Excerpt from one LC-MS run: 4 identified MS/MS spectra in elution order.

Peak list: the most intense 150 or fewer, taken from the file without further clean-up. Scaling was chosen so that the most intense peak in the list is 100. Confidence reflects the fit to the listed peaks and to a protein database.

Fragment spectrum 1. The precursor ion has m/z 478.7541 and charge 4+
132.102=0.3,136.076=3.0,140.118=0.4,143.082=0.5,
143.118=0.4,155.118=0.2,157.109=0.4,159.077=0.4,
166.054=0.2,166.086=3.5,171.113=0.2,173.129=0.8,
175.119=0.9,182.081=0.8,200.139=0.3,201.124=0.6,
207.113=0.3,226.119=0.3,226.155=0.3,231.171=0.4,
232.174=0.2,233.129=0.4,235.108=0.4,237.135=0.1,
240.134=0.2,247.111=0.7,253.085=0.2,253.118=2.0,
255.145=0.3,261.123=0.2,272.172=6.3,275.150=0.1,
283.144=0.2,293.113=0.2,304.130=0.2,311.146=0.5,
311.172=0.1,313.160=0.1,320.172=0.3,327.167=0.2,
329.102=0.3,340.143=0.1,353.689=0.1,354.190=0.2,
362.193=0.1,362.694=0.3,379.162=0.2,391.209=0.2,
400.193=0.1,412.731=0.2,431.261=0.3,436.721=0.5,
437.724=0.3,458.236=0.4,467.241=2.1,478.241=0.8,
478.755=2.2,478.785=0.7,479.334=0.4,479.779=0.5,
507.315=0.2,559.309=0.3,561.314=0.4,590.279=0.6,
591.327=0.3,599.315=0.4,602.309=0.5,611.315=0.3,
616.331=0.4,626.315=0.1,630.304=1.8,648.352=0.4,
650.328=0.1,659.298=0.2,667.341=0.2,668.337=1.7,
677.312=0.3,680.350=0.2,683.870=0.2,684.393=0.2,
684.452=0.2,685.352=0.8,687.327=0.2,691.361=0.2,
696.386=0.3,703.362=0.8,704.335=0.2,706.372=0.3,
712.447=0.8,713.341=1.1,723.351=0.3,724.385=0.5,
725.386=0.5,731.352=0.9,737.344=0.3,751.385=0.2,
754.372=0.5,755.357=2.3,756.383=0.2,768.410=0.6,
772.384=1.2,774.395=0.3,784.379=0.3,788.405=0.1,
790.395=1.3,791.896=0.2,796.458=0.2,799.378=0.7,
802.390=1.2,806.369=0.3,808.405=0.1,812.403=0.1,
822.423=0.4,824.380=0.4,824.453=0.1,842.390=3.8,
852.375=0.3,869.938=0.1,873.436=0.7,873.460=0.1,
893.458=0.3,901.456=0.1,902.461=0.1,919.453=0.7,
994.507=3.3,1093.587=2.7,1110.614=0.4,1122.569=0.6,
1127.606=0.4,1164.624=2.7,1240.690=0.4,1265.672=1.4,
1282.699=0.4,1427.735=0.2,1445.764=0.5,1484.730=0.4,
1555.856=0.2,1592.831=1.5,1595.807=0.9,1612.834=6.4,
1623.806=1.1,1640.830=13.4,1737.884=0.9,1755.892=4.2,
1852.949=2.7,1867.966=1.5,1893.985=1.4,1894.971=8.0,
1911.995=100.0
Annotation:
m/z 175.119: y1
m/z 272.172: y2
m/z 458.236: y4
m/z 768.410: y7
m/z 1110.614: y10
m/z 1445.764: y13
m/z 362.193: y13(4+)
m/z 1592.831: y14
m/z 1755.892: y15
m/z 320.172: b2
m/z 467.241: b3
m/z 802.390: b6
m/z 901.456: b7
m/z 1640.830: b14
m/z 1737.884: b15
m/z 157.109: y1-H2O
m/z 255.145: y2-NH3
m/z 751.385: y7-NH3
m/z 1093.587: y10-NH3
m/z 788.405: y14-NH3(2+)
m/z 869.938: y15-NH3(2+)
m/z 784.379: b6-H2O
m/z 1623.806: b14-NH3
m/z 812.403: b14-NH3(2+)
m/z 774.395: a6
m/z 873.460: a7
m/z 1612.834: a14
m/z 478.755: p(4+)
m/z 1911.995: p
m/z 400.193: int(GRGE)
m/z 136.076: imm Y
m/z 902.461: b7 isotope
Possible sequences:
  RYFFTSVSRPGRGEPR, 0.90

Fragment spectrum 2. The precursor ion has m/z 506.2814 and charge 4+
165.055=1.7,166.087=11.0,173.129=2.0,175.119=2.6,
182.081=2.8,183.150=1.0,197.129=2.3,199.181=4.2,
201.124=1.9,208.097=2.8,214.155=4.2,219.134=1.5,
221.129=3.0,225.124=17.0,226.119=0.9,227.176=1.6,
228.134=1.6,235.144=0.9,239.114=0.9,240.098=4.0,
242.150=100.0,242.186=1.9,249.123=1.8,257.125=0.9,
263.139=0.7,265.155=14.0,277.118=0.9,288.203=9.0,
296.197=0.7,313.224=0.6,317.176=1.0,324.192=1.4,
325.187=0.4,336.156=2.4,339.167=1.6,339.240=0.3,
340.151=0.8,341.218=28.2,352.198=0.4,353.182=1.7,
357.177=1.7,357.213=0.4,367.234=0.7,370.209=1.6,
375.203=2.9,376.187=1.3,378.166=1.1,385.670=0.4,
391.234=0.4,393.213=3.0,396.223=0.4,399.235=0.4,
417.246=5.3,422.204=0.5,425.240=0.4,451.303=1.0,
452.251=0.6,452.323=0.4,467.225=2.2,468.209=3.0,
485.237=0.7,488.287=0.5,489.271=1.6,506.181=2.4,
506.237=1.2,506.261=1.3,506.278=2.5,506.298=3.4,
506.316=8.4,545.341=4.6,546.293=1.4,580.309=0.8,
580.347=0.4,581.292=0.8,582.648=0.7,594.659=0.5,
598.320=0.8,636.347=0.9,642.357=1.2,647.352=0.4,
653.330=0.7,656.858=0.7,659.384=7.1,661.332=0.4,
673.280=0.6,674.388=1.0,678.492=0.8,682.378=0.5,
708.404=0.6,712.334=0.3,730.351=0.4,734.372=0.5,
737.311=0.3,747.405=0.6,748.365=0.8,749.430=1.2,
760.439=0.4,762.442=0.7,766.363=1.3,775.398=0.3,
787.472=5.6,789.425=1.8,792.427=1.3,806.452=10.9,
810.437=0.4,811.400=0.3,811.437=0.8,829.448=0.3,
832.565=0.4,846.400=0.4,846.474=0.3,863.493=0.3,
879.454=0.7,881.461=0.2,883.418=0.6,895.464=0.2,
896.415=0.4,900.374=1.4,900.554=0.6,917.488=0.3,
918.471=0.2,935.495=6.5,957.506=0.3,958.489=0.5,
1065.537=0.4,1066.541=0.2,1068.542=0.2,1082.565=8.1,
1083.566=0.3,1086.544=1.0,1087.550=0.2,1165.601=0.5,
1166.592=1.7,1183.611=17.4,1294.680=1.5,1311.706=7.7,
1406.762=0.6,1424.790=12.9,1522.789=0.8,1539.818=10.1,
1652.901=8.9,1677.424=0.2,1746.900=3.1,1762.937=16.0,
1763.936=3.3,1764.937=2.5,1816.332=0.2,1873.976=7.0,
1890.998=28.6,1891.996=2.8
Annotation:
m/z 175.119: y1
m/z 288.203: y2
m/z 417.246: y3
m/z 545.341: y4
m/z 659.384: y5
m/z 806.452: y6
m/z 935.495: y7
m/z 1082.565: y8
m/z 1183.611: y9
m/z 1311.706: y10
m/z 1424.790: y11
m/z 1539.818: y12
m/z 1652.901: y13
m/z 242.150: b2
m/z 370.209: b3
m/z 598.320: b5
m/z 399.235: y3-H2O
m/z 642.357: y5-NH3
m/z 789.425: y6-NH3
m/z 917.488: y7-H2O
m/z 918.471: y7-NH3
m/z 1065.537: y8-NH3
m/z 1165.601: y9-H2O
m/z 1166.592: y9-NH3
m/z 1294.680: y10-NH3
m/z 647.352: y10-H2O(2+)
m/z 1522.789: y12-NH3
m/z 1762.937: y14-H2O
m/z 1890.998: y15-H2O
m/z 225.124: b2-NH3
m/z 352.198: b3-H2O
m/z 353.182: b3-NH3
m/z 580.309: b5-H2O
m/z 581.292: b5-NH3
m/z 214.155: a2
m/z 506.278: p(4+)
m/z 221.129: int(TF-CO)
m/z 242.186: int(LK)
m/z 249.123: int(TF)
m/z 257.125: int(QQ)
m/z 277.118: int(FE)
m/z 357.177: int(QLD)
m/z 357.213: int(DLK)
m/z 378.166: int(TFE)
m/z 485.237: int(QQLD)
m/z 506.261: int(KTFE)
m/z 1066.541: y8-NH3 isotope
m/z 1083.566: y8 isotope
m/z 1763.936: y14-H2O isotope
m/z 1764.937: y14-H2O 2nd isotope
m/z 1891.996: y15-H2O isotope
Possible sequences:
  IQQLDLKTFEFNKELR, 0.99

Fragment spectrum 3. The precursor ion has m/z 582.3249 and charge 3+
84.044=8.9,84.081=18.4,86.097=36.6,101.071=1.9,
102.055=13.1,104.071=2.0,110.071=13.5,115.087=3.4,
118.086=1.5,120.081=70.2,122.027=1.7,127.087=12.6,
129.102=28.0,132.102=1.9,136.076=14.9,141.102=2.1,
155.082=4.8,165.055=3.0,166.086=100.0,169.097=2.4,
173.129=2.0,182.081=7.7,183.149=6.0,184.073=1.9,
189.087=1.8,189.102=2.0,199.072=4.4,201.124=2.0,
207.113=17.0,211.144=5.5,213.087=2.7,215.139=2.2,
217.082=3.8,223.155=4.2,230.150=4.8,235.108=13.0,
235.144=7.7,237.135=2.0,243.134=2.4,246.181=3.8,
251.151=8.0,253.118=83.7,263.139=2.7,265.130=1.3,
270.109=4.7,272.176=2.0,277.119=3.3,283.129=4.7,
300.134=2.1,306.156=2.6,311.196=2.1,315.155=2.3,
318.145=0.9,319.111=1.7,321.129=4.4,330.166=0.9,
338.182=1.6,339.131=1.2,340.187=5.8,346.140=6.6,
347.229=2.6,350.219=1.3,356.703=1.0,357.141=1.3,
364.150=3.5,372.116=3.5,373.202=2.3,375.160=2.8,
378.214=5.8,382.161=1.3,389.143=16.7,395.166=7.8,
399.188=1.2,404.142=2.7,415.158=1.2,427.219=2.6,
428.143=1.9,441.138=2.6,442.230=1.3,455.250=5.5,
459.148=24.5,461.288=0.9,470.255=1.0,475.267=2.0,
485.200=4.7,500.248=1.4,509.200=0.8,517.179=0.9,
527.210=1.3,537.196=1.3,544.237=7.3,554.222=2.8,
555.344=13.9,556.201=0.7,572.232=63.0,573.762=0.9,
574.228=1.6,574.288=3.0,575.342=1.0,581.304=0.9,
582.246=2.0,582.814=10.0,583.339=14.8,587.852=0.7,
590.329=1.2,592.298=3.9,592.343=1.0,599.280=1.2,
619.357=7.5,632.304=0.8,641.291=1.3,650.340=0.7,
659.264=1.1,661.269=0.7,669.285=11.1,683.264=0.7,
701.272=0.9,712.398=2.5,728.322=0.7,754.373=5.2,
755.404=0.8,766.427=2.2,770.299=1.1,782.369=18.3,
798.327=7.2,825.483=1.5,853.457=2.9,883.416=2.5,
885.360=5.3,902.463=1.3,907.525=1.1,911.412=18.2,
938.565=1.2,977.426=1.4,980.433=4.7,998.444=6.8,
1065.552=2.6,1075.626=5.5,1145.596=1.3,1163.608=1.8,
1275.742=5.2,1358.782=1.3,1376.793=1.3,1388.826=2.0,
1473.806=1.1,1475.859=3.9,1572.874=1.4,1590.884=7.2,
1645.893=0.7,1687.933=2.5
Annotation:
m/z 118.086: y1
m/z 246.181: y2
m/z 347.229: y3
m/z 575.342: y5
m/z 712.398: y6
m/z 356.703: y6(2+)
m/z 825.483: y7
m/z 938.565: y8
m/z 1075.626: y9
m/z 587.852: y10(2+)
m/z 1275.742: y11
m/z 1388.826: y12
m/z 1475.859: y13
m/z 1590.884: y14
m/z 1687.933: y15
m/z 155.082: b2
m/z 270.109: b3
m/z 357.141: b4
m/z 650.340: b12(2+)
m/z 215.139: y4-NH3(2+)
m/z 1572.874: y14-H2O
m/z 339.131: b4-H2O
m/z 127.087: a2
m/z 84.044: imm E-H2O
m/z 84.081: imm K-NH3
m/z 86.097: imm L/I
m/z 102.055: imm E
m/z 110.071: imm H
Possible sequences:
  GPDSLTVHLIHEVTKV, 0.90

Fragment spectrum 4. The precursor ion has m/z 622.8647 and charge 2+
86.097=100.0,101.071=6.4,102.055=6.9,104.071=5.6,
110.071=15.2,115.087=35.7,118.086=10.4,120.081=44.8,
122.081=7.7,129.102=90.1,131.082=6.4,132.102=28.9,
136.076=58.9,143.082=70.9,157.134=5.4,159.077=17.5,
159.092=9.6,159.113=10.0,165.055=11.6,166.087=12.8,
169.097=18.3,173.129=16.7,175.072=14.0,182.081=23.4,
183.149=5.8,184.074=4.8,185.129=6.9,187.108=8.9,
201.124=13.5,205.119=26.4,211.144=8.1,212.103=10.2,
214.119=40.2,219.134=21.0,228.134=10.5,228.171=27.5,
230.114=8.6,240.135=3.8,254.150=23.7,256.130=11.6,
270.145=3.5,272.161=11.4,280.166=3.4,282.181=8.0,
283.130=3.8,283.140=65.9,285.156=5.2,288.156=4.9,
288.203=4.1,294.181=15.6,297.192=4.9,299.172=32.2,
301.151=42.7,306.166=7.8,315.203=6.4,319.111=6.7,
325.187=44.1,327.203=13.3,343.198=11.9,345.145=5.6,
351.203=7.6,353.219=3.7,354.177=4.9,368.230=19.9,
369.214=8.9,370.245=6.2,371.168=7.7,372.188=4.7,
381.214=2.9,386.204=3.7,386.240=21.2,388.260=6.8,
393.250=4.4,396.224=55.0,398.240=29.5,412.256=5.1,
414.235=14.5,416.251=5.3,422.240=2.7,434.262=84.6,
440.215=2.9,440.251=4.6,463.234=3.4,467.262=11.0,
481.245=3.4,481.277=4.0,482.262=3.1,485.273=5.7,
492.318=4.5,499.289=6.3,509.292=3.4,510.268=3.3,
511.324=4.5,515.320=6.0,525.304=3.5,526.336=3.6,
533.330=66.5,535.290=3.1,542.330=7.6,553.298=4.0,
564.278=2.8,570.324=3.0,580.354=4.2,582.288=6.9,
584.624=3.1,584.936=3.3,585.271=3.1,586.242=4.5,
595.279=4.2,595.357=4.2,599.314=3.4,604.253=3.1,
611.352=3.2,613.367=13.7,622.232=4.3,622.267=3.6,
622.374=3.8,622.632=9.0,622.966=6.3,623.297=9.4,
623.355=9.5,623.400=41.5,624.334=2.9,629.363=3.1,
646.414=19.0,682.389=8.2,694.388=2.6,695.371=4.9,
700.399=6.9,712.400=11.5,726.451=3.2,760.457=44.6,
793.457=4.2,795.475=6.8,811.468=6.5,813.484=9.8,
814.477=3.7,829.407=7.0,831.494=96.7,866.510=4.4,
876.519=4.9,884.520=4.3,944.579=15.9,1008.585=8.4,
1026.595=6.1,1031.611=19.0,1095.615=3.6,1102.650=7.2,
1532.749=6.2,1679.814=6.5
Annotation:
m/z 132.102: y1
m/z 219.134: y2
m/z 306.166: y3
m/z 434.262: y4
m/z 533.330: y5
m/z 646.414: y6
m/z 760.457: y7
m/z 831.494: y8
m/z 416.251: y8(2+)
m/z 944.579: y9
m/z 1031.611: y10
m/z 1102.650: y11
m/z 143.082: b2
m/z 214.119: b3
m/z 301.151: b4
m/z 414.235: b5
m/z 485.273: b6
m/z 599.314: b7
m/z 712.400: b8
m/z 811.468: b9
m/z 1026.595: b11
m/z 201.124: y2-H2O
m/z 288.156: y3-H2O
m/z 515.320: y5-H2O
m/z 813.484: y8-H2O
m/z 283.140: b4-H2O
m/z 396.224: b5-H2O
m/z 467.262: b6-H2O
m/z 582.288: b7-NH3
m/z 694.388: b8-H2O
m/z 695.371: b8-NH3
m/z 793.457: b9-H2O
m/z 1008.585: b11-H2O
m/z 1095.615: b12-H2O
m/z 115.087: a2
m/z 386.240: a5
m/z 131.082: int(AS-CO)
m/z 157.134: int(IA-CO)
m/z 159.077: int(AS)
m/z 175.072: int(SS)
m/z 185.129: int(IA)
m/z 212.103: int(AAS-H2O)
m/z 228.134: int(NI)
m/z 228.171: int(VK)
m/z 230.114: int(AAS)
m/z 254.150: int(ASI-H2O)
m/z 272.161: int(ASI)
m/z 297.192: int(VKS-H2O)
m/z 299.172: int(IAN)
m/z 315.203: int(VKS)
m/z 327.203: int(NIV)
m/z 343.198: int(AASI)
m/z 386.204: int(SIAN)
m/z 398.240: int(ANIV)
m/z 412.256: int(IANI)
m/z 86.097: imm L/I
Possible sequences:
  AAASIANIVKSSL, 0.99

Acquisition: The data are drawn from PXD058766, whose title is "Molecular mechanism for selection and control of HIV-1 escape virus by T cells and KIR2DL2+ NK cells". Species listed for the study: Homo sapiens and Human immunodeficiency virus 1. Recorded for this sample: strain: CD4.221-C*12:02; material: B lymphoblastoid cells; treatment: HIV-1 NL4-3 PolV472A infection; genotype: virus Pol V472A mutant; time: 3 days post infection; extract: HLA class I peptides (W6/32 immunoprecipitation); fraction: even fraction pool. Digestion enzyme: none used. Acquisition instrument: Q Exactive HF.